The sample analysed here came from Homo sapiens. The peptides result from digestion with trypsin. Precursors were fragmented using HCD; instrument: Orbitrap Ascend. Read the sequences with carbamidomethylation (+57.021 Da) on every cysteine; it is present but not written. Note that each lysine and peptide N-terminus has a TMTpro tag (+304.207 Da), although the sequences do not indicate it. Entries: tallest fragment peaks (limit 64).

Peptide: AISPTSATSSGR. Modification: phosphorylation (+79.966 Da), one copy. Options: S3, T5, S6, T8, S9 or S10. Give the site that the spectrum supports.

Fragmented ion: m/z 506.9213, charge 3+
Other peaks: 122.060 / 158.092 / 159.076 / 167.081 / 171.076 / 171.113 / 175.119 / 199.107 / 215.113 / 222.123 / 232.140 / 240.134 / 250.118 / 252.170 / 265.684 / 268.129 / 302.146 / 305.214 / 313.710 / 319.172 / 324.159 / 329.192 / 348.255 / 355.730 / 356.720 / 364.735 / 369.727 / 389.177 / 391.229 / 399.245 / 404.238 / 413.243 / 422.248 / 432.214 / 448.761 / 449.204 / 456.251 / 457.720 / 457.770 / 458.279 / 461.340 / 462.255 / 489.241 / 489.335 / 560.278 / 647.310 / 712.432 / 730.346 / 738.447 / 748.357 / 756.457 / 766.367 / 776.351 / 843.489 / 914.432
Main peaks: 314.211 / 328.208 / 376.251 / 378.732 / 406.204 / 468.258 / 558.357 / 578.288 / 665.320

Supporting ion data: y9^2 at 432.214 and y8 at 766.367. Fit: S3, not T5. The fragment evidence, y9^2 at 432.214, y7 at 665.320 and y8 at 766.367, agrees with S3 but not with S6. S3 fits y6 at 578.288, y7 at 665.320 and y8 at 766.367; the alternative, T8, fails to. The residue carrying it is S3: AIS(+79.97)PTSATSSGR.

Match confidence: almost certain, 99%
Peak assignments: 158.092 -> y1-17 | 159.076 -> internal SA | 171.113 -> internal PT-28 | 175.119 -> y1 | 199.107 -> internal PT | 215.113 -> y2-17 | 232.140 -> y2 | 302.146 -> y3-17 | 305.214 -> intact tag | 319.172 -> y3 | 324.159 -> y7-18^2 | 348.255 -> a1 | 376.251 -> b1 | 389.177 -> y4-17 | 406.204 -> y4 | 432.214 -> y9^2 | 461.340 -> a2 | 489.241 -> y5-18 | 489.335 -> b2 | 558.357 -> b3-98 | 560.278 -> y6-18 | 578.288 -> y6 | 647.310 -> y7-18 | 665.320 -> y7 | 748.357 -> y8-18 | 756.457 -> b5-98 | 766.367 -> y8 | 843.489 -> b6-98